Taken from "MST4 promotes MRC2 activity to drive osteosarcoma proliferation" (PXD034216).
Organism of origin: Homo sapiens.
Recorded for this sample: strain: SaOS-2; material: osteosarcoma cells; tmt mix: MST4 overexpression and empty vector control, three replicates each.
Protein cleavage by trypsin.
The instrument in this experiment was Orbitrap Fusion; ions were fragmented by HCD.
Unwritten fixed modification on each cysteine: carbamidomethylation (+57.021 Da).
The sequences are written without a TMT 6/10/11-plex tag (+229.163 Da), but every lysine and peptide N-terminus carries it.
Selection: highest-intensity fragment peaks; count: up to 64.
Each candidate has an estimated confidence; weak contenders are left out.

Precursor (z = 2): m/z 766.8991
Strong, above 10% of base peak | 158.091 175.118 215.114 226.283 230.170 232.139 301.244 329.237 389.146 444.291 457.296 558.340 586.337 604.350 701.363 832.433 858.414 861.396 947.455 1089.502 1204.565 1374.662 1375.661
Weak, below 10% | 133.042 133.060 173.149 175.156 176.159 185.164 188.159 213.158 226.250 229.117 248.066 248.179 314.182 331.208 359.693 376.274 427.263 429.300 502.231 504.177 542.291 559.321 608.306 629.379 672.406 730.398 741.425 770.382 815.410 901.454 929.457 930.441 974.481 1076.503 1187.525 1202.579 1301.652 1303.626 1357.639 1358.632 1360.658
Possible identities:
1) VQEN[Deamidated]CIDLVGR	99%
Mods: deamidation on N4
Chemical formula: C61[13C]4H110N17[15N]O22S
Monoisotopic mass: 1531.7867 Da
Error: -2.0 ppm
Backbone bonds with an ion: 10 of 10
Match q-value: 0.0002
Precursor neutral mass: 1531.784 Da
Identified fragments:
175.12	y1
232.14	y2
331.21	y3
444.29	y4
559.32	y5
672.41	y6
832.43	y7
947.46	y8
1076.50	y9
1204.57	y10
329.24	b1
457.30	b2
586.34	b3
701.36	b4
861.40	b5
974.48	b6
1089.50	b7
1202.58	b8
1301.65	b9
158.09	y1-17
215.11	y2-17
314.18	y3-17
427.26	y4-17
542.29	y5-17
815.41	y7-17
929.46	y8-18
930.44	y8-17
1187.53	y10-17
301.24	a1
429.30	a2
558.34	a3
185.16	LV-28 internal
213.16	LV internal
229.12	ID internal
389.15	N[Deamidated]CI internal
502.23	CIDL internal
504.18	N[Deamidated]CID internal
133.04	Imm-C(cam)
230.17	cleaved tag